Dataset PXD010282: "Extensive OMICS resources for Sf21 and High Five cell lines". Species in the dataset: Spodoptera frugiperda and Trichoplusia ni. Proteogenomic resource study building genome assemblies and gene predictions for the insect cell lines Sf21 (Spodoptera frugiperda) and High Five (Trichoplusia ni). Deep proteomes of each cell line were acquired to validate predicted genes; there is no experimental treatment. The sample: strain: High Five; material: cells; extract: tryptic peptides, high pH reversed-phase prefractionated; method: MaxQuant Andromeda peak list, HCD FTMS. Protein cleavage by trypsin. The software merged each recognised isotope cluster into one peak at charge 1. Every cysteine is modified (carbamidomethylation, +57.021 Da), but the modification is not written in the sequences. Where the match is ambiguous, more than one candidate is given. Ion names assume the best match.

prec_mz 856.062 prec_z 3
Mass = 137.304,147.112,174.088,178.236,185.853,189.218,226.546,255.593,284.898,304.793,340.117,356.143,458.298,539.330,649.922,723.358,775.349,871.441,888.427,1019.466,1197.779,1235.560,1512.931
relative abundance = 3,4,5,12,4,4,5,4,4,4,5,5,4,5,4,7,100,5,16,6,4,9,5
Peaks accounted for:
147.11  y1
174.09  a2
356.14  internal PEE
723.36  b7-NH3
775.35  y7
871.44  b8
888.43  y8
1019.47  y9
1235.56  y11
Peptide matches:
1. NSPLTNIMMSELSEMIPEEEGSK (confidence 90%)
Mods: none
Chemical formula: C106H176N26O41S3
Precursor neutral mass: 2565.164 Da